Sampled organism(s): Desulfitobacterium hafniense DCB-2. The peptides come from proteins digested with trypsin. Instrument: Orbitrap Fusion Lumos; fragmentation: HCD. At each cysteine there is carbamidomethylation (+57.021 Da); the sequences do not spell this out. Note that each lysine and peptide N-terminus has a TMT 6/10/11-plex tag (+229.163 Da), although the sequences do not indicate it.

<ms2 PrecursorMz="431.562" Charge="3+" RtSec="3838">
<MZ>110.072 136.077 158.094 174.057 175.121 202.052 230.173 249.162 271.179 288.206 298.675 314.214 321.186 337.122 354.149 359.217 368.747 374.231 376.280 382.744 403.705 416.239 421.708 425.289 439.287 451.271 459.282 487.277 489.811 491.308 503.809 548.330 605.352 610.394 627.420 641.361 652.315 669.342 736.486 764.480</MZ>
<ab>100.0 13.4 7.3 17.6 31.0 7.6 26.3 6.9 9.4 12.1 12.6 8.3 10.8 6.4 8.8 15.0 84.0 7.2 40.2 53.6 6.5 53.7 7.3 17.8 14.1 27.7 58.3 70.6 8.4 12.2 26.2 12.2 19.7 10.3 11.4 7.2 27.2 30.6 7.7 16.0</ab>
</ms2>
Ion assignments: 110.072 = H immonium | 136.077 = Y immonium | 158.094 = y1-NH3 | 175.121 = y1 | 230.173 = intact tag | 271.179 = y2-NH3 | 288.206 = y2 | 359.217 = b1 | 403.705 = y5 2+ | 416.239 = b2 | 421.708 = b5 2+ | 451.271 = y3 | 459.282 = a3 | 487.277 = b3 | 652.315 = y4-NH3 | 669.342 = y4
Putative peptide: EGAHW[Dioxidation]YLR (confidence 90%)
Matched intensity: 54%
Cleavages seen: 7 of 7
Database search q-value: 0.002
Order not fixed by the main ion series: none